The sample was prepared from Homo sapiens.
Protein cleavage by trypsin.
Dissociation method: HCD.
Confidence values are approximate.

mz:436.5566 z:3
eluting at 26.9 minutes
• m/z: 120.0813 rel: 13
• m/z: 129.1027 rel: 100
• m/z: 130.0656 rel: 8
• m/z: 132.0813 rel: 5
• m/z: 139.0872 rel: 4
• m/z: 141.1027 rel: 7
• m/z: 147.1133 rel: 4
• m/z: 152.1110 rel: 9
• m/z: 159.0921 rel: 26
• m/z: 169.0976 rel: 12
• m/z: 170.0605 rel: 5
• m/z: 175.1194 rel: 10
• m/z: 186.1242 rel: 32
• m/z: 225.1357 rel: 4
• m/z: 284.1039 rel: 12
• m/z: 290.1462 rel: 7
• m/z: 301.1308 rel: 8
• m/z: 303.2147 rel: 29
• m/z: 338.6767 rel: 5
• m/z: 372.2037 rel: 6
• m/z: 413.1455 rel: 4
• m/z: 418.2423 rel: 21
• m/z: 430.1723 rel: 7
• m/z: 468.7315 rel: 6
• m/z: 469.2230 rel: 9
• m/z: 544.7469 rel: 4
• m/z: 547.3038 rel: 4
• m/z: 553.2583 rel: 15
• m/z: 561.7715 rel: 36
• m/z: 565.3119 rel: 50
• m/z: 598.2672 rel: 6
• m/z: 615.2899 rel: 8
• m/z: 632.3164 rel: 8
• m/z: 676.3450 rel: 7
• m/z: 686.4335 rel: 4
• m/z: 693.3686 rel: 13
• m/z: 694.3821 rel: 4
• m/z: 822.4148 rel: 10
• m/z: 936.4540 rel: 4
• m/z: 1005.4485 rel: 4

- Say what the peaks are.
  y1+ +K 147.1133
y2+ +R 303.2147
y2++ 152.1110
y3+ +D 418.2423
y4+ +F 565.3119
y5+ +Q 693.3686
y6+ +E 822.4148
y7+ +N 936.4540
y7++ 468.7315
y8++ +W 561.7715
b2+ +GK 186.1242
b3+ +W 372.2037
b5+ +NE 615.2899
b8+ +QFD 1005.4485
y1-H2O+ 129.1027
y4-H2O+ 547.3038
y5-NH3+ 676.3450
y5-NH3++ 338.6767
y8-NH3++ 553.2583
b2-NH3+ 169.0976
b4-NH3+ 469.2230
b5-NH3+ 598.2672
internal WN 301.1308
internal WNE 430.1723
immonium F 120.0813
immonium W 159.0921

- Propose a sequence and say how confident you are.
  GKWNEQFDRK
P(correct): 0.99